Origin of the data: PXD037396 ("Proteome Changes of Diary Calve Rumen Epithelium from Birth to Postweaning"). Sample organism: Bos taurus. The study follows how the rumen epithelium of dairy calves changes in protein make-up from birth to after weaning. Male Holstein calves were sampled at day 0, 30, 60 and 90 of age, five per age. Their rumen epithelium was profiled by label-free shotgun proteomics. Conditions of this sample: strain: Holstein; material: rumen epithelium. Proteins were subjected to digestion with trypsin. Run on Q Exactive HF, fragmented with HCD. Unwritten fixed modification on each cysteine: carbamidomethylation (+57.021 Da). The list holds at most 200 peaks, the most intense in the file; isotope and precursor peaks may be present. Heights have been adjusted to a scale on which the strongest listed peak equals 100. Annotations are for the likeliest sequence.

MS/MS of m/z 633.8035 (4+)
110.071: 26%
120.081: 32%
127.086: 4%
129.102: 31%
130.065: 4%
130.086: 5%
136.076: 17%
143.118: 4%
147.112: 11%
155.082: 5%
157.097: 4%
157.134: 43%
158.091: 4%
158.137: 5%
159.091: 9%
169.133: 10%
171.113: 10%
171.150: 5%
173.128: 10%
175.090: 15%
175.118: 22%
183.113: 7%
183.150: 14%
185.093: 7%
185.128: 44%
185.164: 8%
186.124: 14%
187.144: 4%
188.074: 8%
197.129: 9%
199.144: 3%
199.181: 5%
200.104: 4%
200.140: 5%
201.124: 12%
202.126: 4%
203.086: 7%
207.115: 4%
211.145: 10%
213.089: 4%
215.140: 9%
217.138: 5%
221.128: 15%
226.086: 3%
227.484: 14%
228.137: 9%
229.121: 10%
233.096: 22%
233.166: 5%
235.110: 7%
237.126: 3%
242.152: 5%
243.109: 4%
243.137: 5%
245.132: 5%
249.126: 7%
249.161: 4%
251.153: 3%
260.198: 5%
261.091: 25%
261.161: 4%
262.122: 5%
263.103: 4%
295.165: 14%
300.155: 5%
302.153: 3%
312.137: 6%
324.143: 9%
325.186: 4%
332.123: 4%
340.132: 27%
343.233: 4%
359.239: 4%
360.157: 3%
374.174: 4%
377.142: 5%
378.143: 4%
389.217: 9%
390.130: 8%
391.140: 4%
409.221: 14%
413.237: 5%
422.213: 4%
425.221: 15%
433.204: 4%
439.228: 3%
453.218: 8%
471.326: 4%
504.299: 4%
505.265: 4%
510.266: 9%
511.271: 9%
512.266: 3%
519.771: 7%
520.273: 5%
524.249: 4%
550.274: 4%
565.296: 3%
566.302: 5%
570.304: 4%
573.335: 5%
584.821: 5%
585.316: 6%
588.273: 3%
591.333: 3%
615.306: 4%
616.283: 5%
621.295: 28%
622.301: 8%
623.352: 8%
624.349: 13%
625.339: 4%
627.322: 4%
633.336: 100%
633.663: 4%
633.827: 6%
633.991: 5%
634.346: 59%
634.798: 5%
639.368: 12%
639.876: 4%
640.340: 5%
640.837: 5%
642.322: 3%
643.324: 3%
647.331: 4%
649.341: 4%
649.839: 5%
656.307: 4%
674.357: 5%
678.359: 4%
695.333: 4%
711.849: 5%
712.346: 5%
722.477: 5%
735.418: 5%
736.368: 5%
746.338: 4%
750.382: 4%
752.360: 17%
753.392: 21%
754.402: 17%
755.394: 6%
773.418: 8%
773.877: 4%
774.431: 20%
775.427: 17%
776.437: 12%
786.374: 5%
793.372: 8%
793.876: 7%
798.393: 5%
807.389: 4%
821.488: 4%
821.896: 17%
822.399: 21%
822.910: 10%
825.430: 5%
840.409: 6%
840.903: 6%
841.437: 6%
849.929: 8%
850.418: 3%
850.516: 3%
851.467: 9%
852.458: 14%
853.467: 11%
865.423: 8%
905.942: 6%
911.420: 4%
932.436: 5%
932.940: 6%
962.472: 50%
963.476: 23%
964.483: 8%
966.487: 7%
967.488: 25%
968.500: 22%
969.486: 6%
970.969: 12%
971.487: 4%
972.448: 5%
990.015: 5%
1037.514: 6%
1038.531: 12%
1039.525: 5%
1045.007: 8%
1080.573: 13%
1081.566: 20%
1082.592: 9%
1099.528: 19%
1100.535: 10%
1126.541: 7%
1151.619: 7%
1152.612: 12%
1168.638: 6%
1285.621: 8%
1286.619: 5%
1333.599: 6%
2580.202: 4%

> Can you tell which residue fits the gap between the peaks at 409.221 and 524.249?
The residue matching the gap of 115.028 is aspartate (D), residue mass 115.027.

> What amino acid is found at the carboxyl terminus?
The residue is arginine (R).

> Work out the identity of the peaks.
175.118: y1 | 409.221: y3 | 524.249: y4 | 621.295: y5 | 865.423: y7 | 962.472: y8 | 1099.528: y9 | 550.274: y9^2 | 1285.621: y10 | 643.324: y10^2 | 711.849: y11^2 | 793.372: y12^2 | 849.929: y13^2 | 970.969: y15^2 | 185.128: b2 | 158.091: y1-NH3 | 302.153: y5-H2O^2 | 157.134: a2 | 110.071: H immonium | 120.081: F immonium | 136.076: Y immonium | 159.091: W immonium | 158.137: a2 M+1 | 622.301: y5 M+1 | 712.346: y11^2 M+1 | 793.876: y12^2 M+1 | 963.476: y8 M+1 | 964.483: y8 M+2 | 1100.535: y9 M+1 | 1286.619: y10 M+1

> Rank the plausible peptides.
IAMEFNQLYHWHPLMPDSFR (99%)

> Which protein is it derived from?
Prostaglandin G/H synthase 1 (PTGS1, O62664), residues 377 to 396.

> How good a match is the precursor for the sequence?
Calculation gives m/z 633.8042, hence an error of -1.2 ppm.

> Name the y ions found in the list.
y1, y3, y4, y5, y7, y8, y9, y10, y11, y12, y13 and y15.